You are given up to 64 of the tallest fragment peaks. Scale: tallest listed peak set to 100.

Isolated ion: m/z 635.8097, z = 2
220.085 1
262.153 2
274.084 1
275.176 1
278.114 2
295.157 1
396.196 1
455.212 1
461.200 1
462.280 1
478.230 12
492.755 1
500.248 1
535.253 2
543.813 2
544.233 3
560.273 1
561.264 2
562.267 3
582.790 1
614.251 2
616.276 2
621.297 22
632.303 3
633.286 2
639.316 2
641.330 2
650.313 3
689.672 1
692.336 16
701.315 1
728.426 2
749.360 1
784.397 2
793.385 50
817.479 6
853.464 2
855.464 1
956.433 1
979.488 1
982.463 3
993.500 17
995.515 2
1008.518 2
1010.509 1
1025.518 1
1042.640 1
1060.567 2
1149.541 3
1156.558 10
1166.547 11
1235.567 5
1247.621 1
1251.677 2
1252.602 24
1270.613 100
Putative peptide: NYK[+72.0211]TAPFDSR
Estimated probability: 90%
PTMs: lactylation on K3 | Intensity explained: 69% | Cleavages seen: 6 of 9 | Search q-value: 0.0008 | From protein: Cytochrome c oxidase subunit 6B1 (Cox6b1, P56391) | Residues: 11-20 | Precursor neutral mass: 1269.605 Da | Order not shown by the fragments: P6-D8, S9-R10
Marked peaks: 262.153: y2, 278.114: b2, 461.200: b3-NH3, 478.230: b3, 561.264: b4-H2O, 621.297: y5, 632.303: b5-H2O, 633.286: b5-NH3, 650.313: b5, 692.336: y6, 793.385: y7, 993.500: y8, 1156.558: y9, 1270.613: prec

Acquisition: Sample from Mus musculus. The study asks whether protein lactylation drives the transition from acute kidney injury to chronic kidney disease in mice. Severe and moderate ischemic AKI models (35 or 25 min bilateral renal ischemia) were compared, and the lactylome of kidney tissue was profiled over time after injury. Sample conditions: material: kidney. Digestion was done with trypsin. Acquisition instrument: timsTOF Pro. Fragment peaks have been charge-reduced to 1+ wherever their charge could be determined.